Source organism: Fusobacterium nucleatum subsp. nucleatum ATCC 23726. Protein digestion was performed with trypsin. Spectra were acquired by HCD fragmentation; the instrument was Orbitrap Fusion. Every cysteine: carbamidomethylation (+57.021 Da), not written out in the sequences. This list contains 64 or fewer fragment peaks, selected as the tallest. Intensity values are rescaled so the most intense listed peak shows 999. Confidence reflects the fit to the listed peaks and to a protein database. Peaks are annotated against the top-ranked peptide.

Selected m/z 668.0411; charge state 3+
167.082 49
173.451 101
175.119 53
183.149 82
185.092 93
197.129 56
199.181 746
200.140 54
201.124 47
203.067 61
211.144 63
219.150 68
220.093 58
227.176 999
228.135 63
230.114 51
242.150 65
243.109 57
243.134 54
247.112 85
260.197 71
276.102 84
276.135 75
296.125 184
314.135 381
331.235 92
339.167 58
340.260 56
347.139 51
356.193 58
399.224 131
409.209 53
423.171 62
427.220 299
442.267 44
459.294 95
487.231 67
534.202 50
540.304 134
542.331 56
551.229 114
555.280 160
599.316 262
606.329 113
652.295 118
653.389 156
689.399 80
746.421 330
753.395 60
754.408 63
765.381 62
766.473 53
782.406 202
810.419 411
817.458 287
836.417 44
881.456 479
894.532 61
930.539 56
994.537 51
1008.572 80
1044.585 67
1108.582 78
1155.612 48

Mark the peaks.
260.197 (y2 +IK) | 331.235 (y3 +A) | 459.294 (y4 +Q) | 606.329 (y5 +M[+15.9949]) | 753.395 (y6 +F) | 810.419 (y7 +G) | 881.456 (y8 +A) | 994.537 (y9 +L) | 1108.582 (y10 +N) | 227.176 (b2 +IL) | 340.260 (b3 +I) | 653.389 (b6 +PSE) | 766.473 (b7 +I) | 894.532 (b8 +Q) | 1008.572 (b9 +N) | 442.267 (y4-NH3) | 542.331 (y5-CH4SO) | 689.399 (y6-CH4SO) | 746.421 (y7-CH4SO) | 817.458 (y8-CH4SO) | 930.539 (y9-CH4SO) | 1044.585 (y10-CH4SO) | 199.181 (a2) | 167.082 (int(PS-H2O)) | 183.149 (int(IP-CO)) | 185.092 (int(PS)) | 200.140 (int(NL-CO)) | 211.144 (int(IP)) | 228.135 (int(NL)) | 242.150 (int(IQ)) | 243.109 (int(QN)) | 243.134 (int(EI)) | 276.102 (int(M[+15.9949]Q)) | 276.135 (int(AGF)) | 296.125 (int(PSE-H2O)) | 314.135 (int(PSE)) | 347.139 (int(M[+15.9949]QA)) | 356.193 (int(IQN)) | 423.171 (int(FM[+15.9949]Q)) | 427.220 (int(IPSE)) | 555.280 (int(PSEIQ))

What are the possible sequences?
ILIPSEIQNLAGFM[+15.9949]QAIK, probability 0.99

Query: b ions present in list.
b2, b3, b6, b7, b8 and b9.

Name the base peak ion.
The ion b2 gives the peak at m/z 227.176; it corresponds to the first 2 residues (IL), charge 1+.